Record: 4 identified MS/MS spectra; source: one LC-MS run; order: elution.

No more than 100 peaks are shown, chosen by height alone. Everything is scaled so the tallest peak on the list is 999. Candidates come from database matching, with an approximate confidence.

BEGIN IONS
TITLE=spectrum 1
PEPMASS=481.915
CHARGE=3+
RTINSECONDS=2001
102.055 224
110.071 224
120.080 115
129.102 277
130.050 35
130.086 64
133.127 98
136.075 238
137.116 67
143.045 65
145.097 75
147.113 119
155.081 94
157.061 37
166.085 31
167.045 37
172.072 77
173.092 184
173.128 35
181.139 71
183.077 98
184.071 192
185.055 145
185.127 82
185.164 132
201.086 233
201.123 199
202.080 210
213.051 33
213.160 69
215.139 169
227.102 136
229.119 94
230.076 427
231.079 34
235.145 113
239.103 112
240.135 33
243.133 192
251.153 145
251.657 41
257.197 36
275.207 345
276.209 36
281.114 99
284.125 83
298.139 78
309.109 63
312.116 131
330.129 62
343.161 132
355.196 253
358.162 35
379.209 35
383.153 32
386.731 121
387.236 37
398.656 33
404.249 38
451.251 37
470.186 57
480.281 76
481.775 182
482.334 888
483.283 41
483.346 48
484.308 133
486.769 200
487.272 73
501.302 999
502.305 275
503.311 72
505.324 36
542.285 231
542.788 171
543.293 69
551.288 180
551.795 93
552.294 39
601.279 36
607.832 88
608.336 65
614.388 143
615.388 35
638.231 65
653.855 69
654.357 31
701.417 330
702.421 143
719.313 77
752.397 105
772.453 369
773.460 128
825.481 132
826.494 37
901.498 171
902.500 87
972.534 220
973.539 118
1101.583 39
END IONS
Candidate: NDLEAEASLPEKK (99%)
Modified residues: none | Cleavages seen: 11 of 12 | Protein: Nucleolar protein 16 (NOP16, Q9Y3C1) | Neutral mass: 1442.723 Da
Ion assignments: {"501.302": "y4", "230.076": "b2", "772.453": "y7", "275.207": "y2", "701.417": "y6", "129.102": "y1-H2O", "502.305": "y4 13C", "355.196": "int PEK", "201.086": "int EA", "542.285": "y10-H2O(2+)", "102.055": "immonium E", "972.534": "y9", "202.080": "a2", "486.769": "y9(2+)", "201.123": "int SL", "243.133": "int LE", "173.092": "int EA-CO", "551.288": "y10(2+)", "901.498": "y8", "542.788": "y10-H2O(2+) 13C", "215.139": "int LE-CO", "251.153": "y4(2+)", "614.388": "y5", "702.421": "y6 13C", "227.102": "int PE", "343.161": "b3", "312.116": "int EAE-H2O", "773.460": "y7 13C", "386.731": "y7(2+)", "147.113": "y1", "973.539": "y9 13C", "183.077": "int EA-H2O", "229.119": "int DL", "551.795": "y10(2+) 13C", "607.832": "y11(2+)", "902.500": "y8 13C", "487.272": "y9(2+) 13C", "503.311": "y4 13C2", "543.293": "y10-H2O(2+) 13C2", "608.336": "y11(2+) 13C", "130.086": "y1-NH3", "330.129": "int EAE", "251.657": "y4(2+) 13C", "552.294": "y10(2+) 13C2", "1101.583": "y10", "404.249": "y3", "387.236": "y7(2+) 13C", "451.251": "y8(2+)", "276.209": "y2 13C", "257.197": "y2-H2O", "173.128": "int SL-CO", "615.388": "y5 13C", "358.162": "int DLE", "231.079": "b2 13C", "213.051": "b2-NH3"}

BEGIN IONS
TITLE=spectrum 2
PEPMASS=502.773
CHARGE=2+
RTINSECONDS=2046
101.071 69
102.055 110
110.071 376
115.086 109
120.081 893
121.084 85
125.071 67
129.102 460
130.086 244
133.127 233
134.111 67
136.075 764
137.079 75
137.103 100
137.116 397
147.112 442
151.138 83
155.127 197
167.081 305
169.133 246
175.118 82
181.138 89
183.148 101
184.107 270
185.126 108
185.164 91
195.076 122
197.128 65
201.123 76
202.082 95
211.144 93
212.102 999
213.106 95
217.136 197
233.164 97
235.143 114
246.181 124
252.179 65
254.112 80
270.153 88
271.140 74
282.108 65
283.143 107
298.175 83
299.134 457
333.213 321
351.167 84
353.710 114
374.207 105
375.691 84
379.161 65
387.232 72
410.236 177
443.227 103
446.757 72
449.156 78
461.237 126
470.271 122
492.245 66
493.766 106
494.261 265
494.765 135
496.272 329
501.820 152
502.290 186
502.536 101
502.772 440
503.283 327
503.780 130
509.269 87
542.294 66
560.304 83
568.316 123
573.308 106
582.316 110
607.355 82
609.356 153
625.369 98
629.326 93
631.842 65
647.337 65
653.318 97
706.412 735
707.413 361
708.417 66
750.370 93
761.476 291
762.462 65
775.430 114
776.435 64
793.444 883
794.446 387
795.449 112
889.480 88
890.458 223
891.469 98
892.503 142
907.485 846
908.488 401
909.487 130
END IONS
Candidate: PNSPLYSVK (99%)
Modified residues: none | Cleavages seen: 8 of 8 | Neutral mass: 1003.531 Da
Ion assignments: {"212.102": "b2", "793.444": "y7", "907.485": "y8", "136.075": "immonium Y", "706.412": "y6", "129.102": "y1-H2O", "299.134": "b3", "147.112": "y1", "502.772": "prec(2+)", "908.488": "y8 13C", "794.446": "y7 13C", "707.413": "y6 13C", "496.272": "y4", "333.213": "y3", "184.107": "a2", "494.261": "prec-NH3(2+)", "130.086": "y1-NH3", "890.458": "y8-NH3", "609.356": "y5", "494.765": "prec-NH3(2+) 13C", "909.487": "y8 13C2", "461.237": "int SPLY", "246.181": "y2", "195.076": "b2-NH3", "775.430": "y7-H2O", "353.710": "y6(2+)", "795.449": "y7 13C2", "493.766": "prec-H2O(2+)", "374.207": "int PLY", "183.148": "int PL-CO", "891.469": "y8-NH3 13C", "202.082": "int NS", "213.106": "b2 13C", "211.144": "int PL", "889.480": "y8-H2O", "509.269": "b5", "560.304": "int PLYSV", "298.175": "int SPL", "137.079": "immonium Y 13C", "271.140": "a3", "492.245": "b5-NH3", "708.417": "y6 13C2", "379.161": "b4-NH3", "282.108": "b3-NH3", "776.435": "y7-H2O 13C"}

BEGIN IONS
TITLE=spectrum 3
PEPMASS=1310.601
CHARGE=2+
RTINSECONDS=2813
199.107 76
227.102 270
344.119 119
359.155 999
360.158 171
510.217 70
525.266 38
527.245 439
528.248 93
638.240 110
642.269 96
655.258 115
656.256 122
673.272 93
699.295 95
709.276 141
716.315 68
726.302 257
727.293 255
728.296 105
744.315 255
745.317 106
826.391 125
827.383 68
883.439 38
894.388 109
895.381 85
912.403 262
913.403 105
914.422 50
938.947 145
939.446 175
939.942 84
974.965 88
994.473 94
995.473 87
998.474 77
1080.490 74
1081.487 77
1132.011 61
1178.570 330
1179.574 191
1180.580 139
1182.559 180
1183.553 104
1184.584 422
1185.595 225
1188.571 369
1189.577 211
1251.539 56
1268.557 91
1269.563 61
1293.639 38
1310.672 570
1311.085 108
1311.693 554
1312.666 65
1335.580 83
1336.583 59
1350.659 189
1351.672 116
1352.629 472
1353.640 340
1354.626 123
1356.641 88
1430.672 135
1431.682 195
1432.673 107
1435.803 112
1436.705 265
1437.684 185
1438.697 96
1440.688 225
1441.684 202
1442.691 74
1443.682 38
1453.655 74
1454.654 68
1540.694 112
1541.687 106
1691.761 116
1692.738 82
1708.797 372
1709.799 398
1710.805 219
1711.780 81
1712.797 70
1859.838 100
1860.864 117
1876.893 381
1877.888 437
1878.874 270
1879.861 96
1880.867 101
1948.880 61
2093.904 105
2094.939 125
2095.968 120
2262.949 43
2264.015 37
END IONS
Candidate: SLNGGDEAPAPASTPQEDKLDPAPEN (90%)
Modified residues: none | Cleavages seen: 11 of 25 | Protein: Differentially expressed in FDCP 6 homolog (DEF6, Q9H4E7) | Neutral mass: 2619.187 Da
Ion assignments: {"359.155": "y3", "1352.629": "y12", "527.245": "y5", "1877.888": "y18 13C", "1709.799": "y16 13C", "1876.893": "y18", "1708.797": "y16", "1353.640": "y12 13C", "227.102": "int PE", "912.403": "b10", "726.302": "b8-H2O", "727.293": "b8-NH3", "744.315": "b8", "1710.805": "y16 13C2", "939.446": "y18(2+) 13C", "360.158": "y3 13C", "938.947": "y18(2+)", "656.256": "b7-NH3", "344.119": "int NGGD", "1691.761": "y16-NH3", "655.258": "b7-H2O", "1540.694": "y14", "894.388": "b10-H2O", "745.317": "b8 13C", "1541.687": "y14 13C", "728.296": "b8-NH3 13C", "913.403": "b10 13C", "1859.838": "y18-NH3", "642.269": "y6", "528.248": "y5 13C", "673.272": "b7", "1268.557": "b14", "939.942": "y18(2+) 13C2", "1335.580": "y12-NH3", "1081.487": "b12 13C", "998.474": "y9", "199.107": "int TP", "1080.490": "b12", "1453.655": "y13", "510.217": "y5-NH3", "1454.654": "y13 13C", "716.315": "a8", "1269.563": "b14 13C", "1336.583": "y12-NH3 13C", "1251.539": "b14-NH3", "525.266": "int PAPAST", "883.439": "y8"}

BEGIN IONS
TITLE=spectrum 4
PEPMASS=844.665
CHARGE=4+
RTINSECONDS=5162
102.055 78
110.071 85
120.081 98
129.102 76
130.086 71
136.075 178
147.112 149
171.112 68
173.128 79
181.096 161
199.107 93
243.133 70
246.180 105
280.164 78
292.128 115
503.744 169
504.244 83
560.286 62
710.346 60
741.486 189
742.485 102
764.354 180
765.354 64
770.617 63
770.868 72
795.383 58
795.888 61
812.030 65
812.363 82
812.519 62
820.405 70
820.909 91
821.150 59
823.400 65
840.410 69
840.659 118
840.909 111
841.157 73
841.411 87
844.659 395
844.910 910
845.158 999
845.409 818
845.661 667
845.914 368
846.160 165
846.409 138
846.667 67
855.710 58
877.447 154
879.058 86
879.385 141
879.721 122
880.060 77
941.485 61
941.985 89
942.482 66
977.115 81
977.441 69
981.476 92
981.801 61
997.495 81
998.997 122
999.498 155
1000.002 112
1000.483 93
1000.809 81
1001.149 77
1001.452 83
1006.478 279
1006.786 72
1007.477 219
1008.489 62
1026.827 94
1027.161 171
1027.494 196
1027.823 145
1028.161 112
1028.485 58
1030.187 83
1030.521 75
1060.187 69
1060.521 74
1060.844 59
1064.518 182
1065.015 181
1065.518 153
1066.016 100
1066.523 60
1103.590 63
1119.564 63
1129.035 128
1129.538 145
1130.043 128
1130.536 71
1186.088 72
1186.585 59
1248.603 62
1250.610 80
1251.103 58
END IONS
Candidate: PTVHDDVLELEMDELNRHEC(cam)MAPLTALVK (99%)
Modified residues: carbamidomethylation on C20 | Cleavages seen: 14 of 28 | Protein: DNA-dependent protein kinase catalytic subunit (PRKDC, P78527) | Neutral mass: 3374.631 Da
Ion assignments: {"845.158": "prec(4+) 13C2", "844.910": "prec(4+) 13C", "845.409": "prec(4+) 13C3", "844.659": "prec(4+)", "1006.478": "b9", "1007.477": "b9 13C", "1027.494": "y26(3+) 13C2", "741.486": "y7", "1064.518": "y18(2+)", "1065.015": "y18(2+) 13C", "764.354": "b7", "1027.161": "y26(3+) 13C", "503.744": "b9(2+)", "181.096": "b2-H2O", "999.498": "y17(2+) 13C", "877.447": "b8", "1065.518": "y18(2+) 13C2", "147.112": "y1", "1129.538": "y19(2+) 13C", "1027.823": "y26(3+) 13C3", "879.385": "b22(3+) 13C", "1130.043": "y19(2+) 13C2", "1129.035": "y19(2+)", "879.721": "b22(3+) 13C2", "998.997": "y17(2+)", "840.659": "prec-NH3(4+) 13C", "1000.002": "y17(2+) 13C2", "840.909": "prec-NH3(4+) 13C2", "246.180": "y2", "742.485": "y7 13C", "1066.016": "y18(2+) 13C3", "1026.827": "y26(3+)", "199.107": "b2", "941.985": "y16(2+) 13C", "879.058": "b22(3+)", "110.071": "immonium H", "504.244": "b9(2+) 13C", "280.164": "b3-H2O", "102.055": "immonium E", "880.060": "b22(3+) 13C3", "129.102": "y1-H2O", "841.157": "prec-NH3(4+) 13C3", "1130.536": "y19(2+) 13C3", "130.086": "y1-NH3", "243.133": "int LE", "840.410": "prec-NH3(4+)", "171.112": "a2", "942.482": "y16(2+) 13C2", "765.354": "b7 13C", "1103.590": "y10", "1119.564": "b10", "812.519": "y8", "1248.603": "b11", "1008.489": "b9 13C2", "560.286": "b10(2+)", "941.485": "y16(2+)"}

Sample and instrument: The sample was prepared from Homo sapiens. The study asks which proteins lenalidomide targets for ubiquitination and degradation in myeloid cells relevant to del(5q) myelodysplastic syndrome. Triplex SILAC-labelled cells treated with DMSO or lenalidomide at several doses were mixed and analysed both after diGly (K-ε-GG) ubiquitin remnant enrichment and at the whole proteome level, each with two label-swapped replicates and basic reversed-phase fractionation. Sample conditions: extract: whole proteome; method: triplex SILAC (light/medium/heavy), basic reversed-phase fractionation, Q Exactive; silac mix: light lenalidomide 1 uM, medium lenalidomide 10 uM, heavy DMSO; fraction: 06. Precursors were fragmented using HCD.